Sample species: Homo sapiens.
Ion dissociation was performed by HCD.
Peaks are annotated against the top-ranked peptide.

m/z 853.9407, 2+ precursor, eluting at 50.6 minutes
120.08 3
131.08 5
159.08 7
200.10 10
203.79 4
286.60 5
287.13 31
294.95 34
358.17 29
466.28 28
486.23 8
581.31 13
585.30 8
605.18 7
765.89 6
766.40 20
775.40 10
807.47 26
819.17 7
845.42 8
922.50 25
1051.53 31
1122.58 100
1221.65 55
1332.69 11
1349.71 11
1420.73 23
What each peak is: a2 = 131.08; b2 = 159.08; int(AQ) = 200.10; b3 = 287.13; b4 = 358.17; y3 = 466.28; b5 = 486.23; y4 = 581.31; b6 = 585.30; y13-H2O(2+) = 765.89; y13-NH3(2+) = 766.40; y6 = 807.47; precursor-NH3(2+) = 845.42; y7 = 922.50; y8 = 1051.53; y9 = 1122.58; y10 = 1221.65; y11-NH3 = 1332.69; y11 = 1349.71; y12 = 1420.73
Candidates:
* SAQAQVAEDILDKYR | 99%
PTMs: none
Molecular formula: C73H119N21O26
Precursor error: +2.0 ppm
Intensity explained: 87%
Source protein: GTPase-activating protein and VPS9 domain-containing protein 1 (GAPVD1, Q14C86)
Location: 1023-1037